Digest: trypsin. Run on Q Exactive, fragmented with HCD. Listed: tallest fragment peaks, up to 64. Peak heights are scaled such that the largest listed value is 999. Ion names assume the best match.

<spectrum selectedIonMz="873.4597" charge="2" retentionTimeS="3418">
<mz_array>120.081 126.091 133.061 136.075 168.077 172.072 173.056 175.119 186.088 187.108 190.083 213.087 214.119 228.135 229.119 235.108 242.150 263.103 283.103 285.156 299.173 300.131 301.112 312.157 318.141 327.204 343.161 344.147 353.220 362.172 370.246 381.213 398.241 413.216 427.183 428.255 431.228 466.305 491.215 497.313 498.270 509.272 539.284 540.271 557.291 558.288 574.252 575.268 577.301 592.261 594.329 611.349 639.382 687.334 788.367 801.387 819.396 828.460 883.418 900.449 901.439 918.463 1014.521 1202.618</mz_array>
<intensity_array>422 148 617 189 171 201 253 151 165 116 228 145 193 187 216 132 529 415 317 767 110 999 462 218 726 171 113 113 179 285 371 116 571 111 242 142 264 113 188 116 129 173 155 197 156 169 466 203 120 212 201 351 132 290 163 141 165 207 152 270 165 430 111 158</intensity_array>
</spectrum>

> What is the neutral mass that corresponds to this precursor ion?
The expression (m/z − 1.00728) × 2 evaluates to 1744.905 Da.

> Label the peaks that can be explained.
133.061 is y1 | 190.083 is y2 | 318.141 is y3 | 431.228 is y4 | 828.460 is y8 | 263.103 is b2 | 362.172 is b3 | 491.215 is b4 | 592.261 is b5 | 819.396 is b7 | 918.463 is b8 | 1202.618 is b11 | 172.072 is y2-H2O | 173.056 is y2-NH3 | 300.131 is y3-H2O | 301.112 is y3-NH3 | 413.216 is y4-H2O | 574.252 is b5-H2O | 687.334 is b6-H2O | 801.387 is b7-H2O | 900.449 is b8-H2O | 901.439 is b8-NH3 | 1014.521 is b9-NH3 | 235.108 is a2 | 186.088 is internal QG | 214.119 is internal NV | 228.135 is internal IN | 229.119 is internal VE | 242.150 is internal IQ | 285.156 is internal LGN | 299.173 is internal IQG | 327.204 is internal INV | 344.147 is internal DVE | 398.241 is internal LGNI | 428.255 is internal TINV | 120.081 is imm F

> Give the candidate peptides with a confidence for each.
FDVETINVLGNIIQGN
Estimated confidence: high, 99%